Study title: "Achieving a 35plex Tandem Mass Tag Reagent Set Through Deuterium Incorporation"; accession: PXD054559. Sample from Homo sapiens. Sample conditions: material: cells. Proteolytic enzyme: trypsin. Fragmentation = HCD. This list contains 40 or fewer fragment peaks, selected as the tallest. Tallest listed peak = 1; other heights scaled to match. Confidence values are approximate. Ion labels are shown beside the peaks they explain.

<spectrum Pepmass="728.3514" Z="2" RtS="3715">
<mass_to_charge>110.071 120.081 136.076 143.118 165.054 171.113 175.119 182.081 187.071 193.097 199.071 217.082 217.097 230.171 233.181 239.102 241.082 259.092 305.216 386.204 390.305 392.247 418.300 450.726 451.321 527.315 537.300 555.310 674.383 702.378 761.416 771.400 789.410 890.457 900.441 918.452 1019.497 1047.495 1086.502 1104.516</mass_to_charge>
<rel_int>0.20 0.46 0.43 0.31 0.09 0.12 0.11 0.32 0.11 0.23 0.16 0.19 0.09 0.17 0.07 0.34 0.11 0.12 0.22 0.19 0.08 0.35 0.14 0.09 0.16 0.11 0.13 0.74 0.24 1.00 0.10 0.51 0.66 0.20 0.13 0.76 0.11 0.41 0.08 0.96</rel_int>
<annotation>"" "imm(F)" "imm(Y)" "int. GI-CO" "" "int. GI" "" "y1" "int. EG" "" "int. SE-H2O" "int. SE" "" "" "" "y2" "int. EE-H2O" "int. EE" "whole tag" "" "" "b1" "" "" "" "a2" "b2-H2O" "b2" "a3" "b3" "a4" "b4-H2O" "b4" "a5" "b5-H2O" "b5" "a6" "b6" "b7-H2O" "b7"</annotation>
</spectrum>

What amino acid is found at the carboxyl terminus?
Y (tyrosine).

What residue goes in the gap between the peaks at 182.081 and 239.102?
The interval measures 57.021 and matches glycine (G), residue mass 57.021.

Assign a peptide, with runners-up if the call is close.
#1 (+304.21)-SYFSEEGIGY: 99%

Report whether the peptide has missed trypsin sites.
No site was missed.